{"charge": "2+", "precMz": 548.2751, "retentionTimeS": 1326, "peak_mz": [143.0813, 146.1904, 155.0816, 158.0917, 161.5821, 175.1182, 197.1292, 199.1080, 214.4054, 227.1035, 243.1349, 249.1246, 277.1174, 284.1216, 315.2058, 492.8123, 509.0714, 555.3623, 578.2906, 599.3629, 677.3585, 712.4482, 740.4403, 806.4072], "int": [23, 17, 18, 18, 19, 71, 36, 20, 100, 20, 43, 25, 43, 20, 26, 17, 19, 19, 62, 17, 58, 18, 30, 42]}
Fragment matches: y1 +R at 175.12 | y5 at 578.29 | y6 +V at 677.36 | y7 +E at 806.41 | b2 +AA at 143.08 | y1-NH3 at 158.09
Best match: AAFEVSQTSR (high, 99%)
Elemental formula: C46H74N14O17 | Precursor error: +0.0 ppm | Bond coverage: 5 of 9 | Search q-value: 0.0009 | Source protein: Phenolphthiocerol/phthiocerol polyketide synthase subunit E (ppsE, P9WQE1) | Organism: Mycobacterium tuberculosis | Measured neutral mass: 1094.536 Da

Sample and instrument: The biological material was derived from Mycobacterium tuberculosis. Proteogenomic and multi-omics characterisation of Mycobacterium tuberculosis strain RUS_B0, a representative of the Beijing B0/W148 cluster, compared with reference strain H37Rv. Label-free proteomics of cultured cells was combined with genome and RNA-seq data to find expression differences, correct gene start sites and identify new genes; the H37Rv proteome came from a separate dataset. Experimental condition: material: cells; medium: Middlebrook 7H9 with OADC; extract: whole-cell lysate, in-gel trypsin digest. The digest was prepared with trypsin. Instrument for these spectra: Q Exactive.